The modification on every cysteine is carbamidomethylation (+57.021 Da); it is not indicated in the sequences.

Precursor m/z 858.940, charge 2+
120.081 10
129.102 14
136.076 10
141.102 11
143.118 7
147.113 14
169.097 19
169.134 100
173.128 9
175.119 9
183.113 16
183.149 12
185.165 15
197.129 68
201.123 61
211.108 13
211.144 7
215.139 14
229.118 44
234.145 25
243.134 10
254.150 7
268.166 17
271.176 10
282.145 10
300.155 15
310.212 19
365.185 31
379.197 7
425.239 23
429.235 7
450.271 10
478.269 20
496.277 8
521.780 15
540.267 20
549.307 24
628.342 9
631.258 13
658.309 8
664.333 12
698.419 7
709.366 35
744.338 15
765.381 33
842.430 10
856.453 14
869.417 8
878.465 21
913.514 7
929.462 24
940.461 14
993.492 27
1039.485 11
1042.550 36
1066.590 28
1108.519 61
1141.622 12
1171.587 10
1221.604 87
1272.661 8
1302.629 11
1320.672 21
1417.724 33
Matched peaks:
* 147.113 = y1
* 234.145 = y2
* 365.185 = y3
* 478.269 = y4
* 549.307 = y5
* 664.333 = y6
* 765.381 = y7
* 878.465 = y8
* 993.492 = y9
* 1108.519 = y10
* 1221.604 = y11
* 1320.672 = y12
* 1417.724 = y13
* 709.366 = y13 2+
* 229.118 = b2
* 300.155 = b3
* 496.277 = b5
* 129.102 = y1-H2O
* 211.108 = b2-H2O
* 282.145 = b3-H2O
* 379.197 = b4-H2O
* 201.123 = a2
* 141.102 = internal-AP-CO
* 169.097 = internal-AP
* 169.134 = internal-PV-CO
* 197.129 = internal-PV
* 215.139 = internal-IT
* 268.166 = internal-VAP
* 310.212 = internal-PVL
* 425.239 = internal-PVLD
* 540.267 = internal-PVLDD
Best candidate: EVAPVLDDITDAIMSK (0.99)
PTMs: none | Theoretical neutral mass: 1715.8652 Da | Intensity explained: 69% | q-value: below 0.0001 | Protein match: 'D-beta-hydroxybutyrate dehydrogenase, mitochondrial ' (BDH1, E6ZIX0) | Organism: Dicentrarchus labrax | Precursor neutral mass: 1715.865 Da | Stretches of unproven order: E1-V2

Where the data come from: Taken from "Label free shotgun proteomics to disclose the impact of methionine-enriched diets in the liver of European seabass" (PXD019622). Derived from Dicentrarchus labrax. Experimental condition: material: liver; time: 85 days of feeding. The digest was prepared with trypsin. The data come from Q Exactive.